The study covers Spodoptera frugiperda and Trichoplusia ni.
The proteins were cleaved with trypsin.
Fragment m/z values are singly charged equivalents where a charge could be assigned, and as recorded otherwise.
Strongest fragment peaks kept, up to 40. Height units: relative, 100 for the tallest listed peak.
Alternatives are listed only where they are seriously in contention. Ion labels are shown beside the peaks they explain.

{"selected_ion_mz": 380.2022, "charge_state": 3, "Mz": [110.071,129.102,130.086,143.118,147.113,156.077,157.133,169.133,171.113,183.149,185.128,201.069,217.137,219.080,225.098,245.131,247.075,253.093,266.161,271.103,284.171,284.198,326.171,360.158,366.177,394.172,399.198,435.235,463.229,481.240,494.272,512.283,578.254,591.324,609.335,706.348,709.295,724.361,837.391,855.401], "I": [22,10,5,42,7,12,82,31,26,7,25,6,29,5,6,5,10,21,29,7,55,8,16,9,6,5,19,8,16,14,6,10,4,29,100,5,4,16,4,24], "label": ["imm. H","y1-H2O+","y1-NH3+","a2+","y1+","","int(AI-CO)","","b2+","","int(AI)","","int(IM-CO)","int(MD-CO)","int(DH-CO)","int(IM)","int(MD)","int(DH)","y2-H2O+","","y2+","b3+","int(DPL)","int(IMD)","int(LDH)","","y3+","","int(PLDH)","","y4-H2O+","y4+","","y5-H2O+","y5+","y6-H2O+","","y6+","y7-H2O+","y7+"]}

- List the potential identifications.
    VAIMDPLDHK: 0.99

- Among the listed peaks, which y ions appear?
  y1, y2, y3, y4, y5, y6 and y7.

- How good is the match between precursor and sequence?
  The error is -0.4 ppm relative to the theoretical m/z of 380.2024.

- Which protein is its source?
  6-pyruvoyl tetrahydrobiopterin synthase (LOC118277296, A0A2H1WJT7, Spodoptera frugiperda), residues 79 to 88.